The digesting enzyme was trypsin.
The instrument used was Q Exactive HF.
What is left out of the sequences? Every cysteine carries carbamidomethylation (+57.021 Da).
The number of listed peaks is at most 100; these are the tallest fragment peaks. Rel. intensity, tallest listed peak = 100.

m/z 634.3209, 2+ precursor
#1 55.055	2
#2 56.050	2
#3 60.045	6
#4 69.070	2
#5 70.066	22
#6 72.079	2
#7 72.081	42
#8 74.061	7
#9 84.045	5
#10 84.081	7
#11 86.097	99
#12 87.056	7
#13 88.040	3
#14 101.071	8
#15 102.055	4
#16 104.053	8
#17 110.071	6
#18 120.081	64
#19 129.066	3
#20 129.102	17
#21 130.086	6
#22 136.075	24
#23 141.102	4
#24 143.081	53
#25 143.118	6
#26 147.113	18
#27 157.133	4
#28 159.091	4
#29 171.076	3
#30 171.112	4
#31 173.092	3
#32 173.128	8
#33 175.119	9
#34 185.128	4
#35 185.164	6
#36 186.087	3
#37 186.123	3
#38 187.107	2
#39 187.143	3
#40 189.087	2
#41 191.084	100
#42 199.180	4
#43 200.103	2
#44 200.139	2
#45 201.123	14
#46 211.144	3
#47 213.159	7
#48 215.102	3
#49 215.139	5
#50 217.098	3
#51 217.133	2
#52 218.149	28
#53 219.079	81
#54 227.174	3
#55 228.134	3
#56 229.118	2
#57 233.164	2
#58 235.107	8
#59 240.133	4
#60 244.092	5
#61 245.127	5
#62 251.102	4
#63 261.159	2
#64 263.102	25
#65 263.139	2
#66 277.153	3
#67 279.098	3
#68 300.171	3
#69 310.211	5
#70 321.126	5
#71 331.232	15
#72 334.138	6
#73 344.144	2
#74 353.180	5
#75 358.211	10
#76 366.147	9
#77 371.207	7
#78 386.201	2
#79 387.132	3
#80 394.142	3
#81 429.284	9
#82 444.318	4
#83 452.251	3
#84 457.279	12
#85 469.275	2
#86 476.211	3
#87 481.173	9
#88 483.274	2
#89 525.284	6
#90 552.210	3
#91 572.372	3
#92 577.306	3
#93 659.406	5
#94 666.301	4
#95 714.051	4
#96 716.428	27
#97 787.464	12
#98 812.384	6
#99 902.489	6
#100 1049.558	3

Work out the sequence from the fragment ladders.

The uncharged mass of the precursor at m/z 634.3209 (2+) is 1266.627 Da.

y ions read from the C-terminal end; the starting point is water plus a proton (19.018):
y1 147.113: +128.095 = K
y2 218.149: +71.036 = A
y3 331.232: +113.083 = L/I
y4 444.318: +113.086 = L/I
y5 572.372: +128.054 = Q
y6 659.406: +87.034 = S
y7 716.428: +57.022 = G
y8 787.464: +71.036 = A
y9 902.489: +115.025 = D
y10 1049.558: +147.069 = F
Step from the last y ion to MH+: 218.08 = a gap that fits A + M(+15.99), or M + S (order open)

From the N-terminus, the b series, with one proton (1.007) as its origin:
b2 219.079: +218.072 = a gap that fits A + M(+15.99), or M + S (order open)
b3 366.147: +147.068 = F
b4 481.173: +115.026 = D
b5 552.210: +71.037 = A

These singly charged ions give only part of the sequence: <218.072>FDAGSQLLAK. L stands for leucine or isoleucine, which have the same mass.

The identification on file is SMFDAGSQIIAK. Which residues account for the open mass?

SM weighs 218.073, for the gap of 218.072.
Whole peptide: calculated 1266.628 Da, measured 1266.627.

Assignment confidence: 0.99
Interpreted peaks: 60.05 -> a1+ | 84.05 -> imm(Q-NH3) | 84.08 -> imm(K-NH3) | 86.10 -> imm(L/I) | 88.04 -> imm(D) | 101.07 -> imm(Q) | 104.05 -> imm(M) | 120.08 -> imm(F) | 129.07 -> internal-AG | 129.10 -> y1-H2O+ | 130.09 -> y1-NH3+ | 147.11 -> y1+ | 157.13 -> internal-IA-CO | 185.13 -> internal-IA | 191.08 -> a2+ | 199.18 -> internal-II-CO | 200.14 -> y2-H2O+ | 201.12 -> y2-NH3+ | 218.15 -> y2+ | 219.08 -> b2+ | 227.17 -> internal-II | 235.11 -> internal-FD-CO | 244.09 -> internal-DAG | 263.10 -> internal-FD | 331.23 -> y3+ | 334.14 -> internal-FDA | 366.15 -> b3+ | 386.20 -> internal-GSQI | 394.14 -> internal-MFD | 444.32 -> y4+ | 481.17 -> b4+ | 525.28 -> y10++ | 552.21 -> b5+ | 572.37 -> y5+ | 659.41 -> y6+ | 716.43 -> y7+ | 787.46 -> y8+ | 902.49 -> y9+ | 1049.56 -> y10+